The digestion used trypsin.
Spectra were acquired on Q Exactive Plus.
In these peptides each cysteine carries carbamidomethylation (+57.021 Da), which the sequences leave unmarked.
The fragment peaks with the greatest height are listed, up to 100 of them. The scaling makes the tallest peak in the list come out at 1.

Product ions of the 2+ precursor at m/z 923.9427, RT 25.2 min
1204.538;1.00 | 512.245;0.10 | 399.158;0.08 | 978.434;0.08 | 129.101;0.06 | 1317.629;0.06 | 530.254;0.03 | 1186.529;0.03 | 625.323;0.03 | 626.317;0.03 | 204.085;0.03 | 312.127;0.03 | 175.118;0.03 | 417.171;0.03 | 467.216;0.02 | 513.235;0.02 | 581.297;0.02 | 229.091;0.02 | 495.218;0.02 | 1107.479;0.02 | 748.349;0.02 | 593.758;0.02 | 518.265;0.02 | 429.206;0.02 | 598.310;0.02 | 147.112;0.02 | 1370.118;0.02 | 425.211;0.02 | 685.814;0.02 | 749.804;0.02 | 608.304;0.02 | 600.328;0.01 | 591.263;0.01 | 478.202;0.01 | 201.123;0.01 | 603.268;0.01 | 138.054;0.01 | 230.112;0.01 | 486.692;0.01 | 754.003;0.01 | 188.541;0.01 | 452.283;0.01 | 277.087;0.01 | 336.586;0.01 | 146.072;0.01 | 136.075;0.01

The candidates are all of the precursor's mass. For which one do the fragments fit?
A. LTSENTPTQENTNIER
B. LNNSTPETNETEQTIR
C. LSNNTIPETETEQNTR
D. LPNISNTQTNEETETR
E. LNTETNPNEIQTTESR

LSNNTIPETETEQNTR, option C. b and y ion matches: 1 for A, 4 for B, 10 for C, 2 for D and 1 for E.

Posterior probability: 0.99
Fragment matches:
y1	175.118
b2	201.123
int. NN	229.091
int. SNNT	417.171
b4	429.206
b5-H2O	512.245
b5-NH3	513.235
y4	518.265
b5	530.254
y10-H2O++	593.758
b6-H2O	625.323
b6-NH3	626.317
y6	748.349
y8	978.434
y9	1107.479
y10-H2O	1186.529
y10	1204.538
y11	1317.629